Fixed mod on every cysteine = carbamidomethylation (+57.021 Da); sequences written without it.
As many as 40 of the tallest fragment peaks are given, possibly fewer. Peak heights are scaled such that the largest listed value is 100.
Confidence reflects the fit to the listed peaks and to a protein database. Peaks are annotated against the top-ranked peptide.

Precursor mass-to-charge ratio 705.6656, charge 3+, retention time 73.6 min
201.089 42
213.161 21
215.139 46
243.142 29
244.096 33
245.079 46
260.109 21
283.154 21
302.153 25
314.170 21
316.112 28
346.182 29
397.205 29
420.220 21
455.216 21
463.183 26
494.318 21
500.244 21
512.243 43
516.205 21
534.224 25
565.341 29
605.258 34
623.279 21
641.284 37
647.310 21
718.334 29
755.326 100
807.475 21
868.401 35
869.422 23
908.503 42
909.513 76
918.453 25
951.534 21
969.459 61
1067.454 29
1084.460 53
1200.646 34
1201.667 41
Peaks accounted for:
- y3 +SYK, 397.205
- y4 +D, 512.243
- y5 +E, 641.284
- y6 +N, 755.326
- y7 +L, 868.401
- y8 +T, 969.459
- y9 +D, 1084.460
- b5, 534.224
- b6 +A, 605.258
- b7 +I, 718.334
- y5-H2O, 623.279
- y9-NH3, 1067.454
- b5-H2O, 516.205
- int EAI, 314.170
- int AFDE, 463.183
ID: AAFDEAIAELDTLNEDSYK
How sure: 99%
PTMs: none
Calculated mass: 2113.9692 Da
Precursor mass error: +2.7 ppm
Matched intensity: 43%
Order not fixed by the main ion series: A1-E5, A8-L10, S17-K19

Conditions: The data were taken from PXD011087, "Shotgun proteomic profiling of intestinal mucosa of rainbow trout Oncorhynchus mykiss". The sample was obtained from Oncorhynchus mykiss. Experimental condition: material: posterior intestinal mucosa; treatment: mock exposure (sterile tryptic soya broth); time: 3 days post exposure; extract: FASP tryptic digest. Proteins were digested with trypsin. MS used: TripleTOF 5600.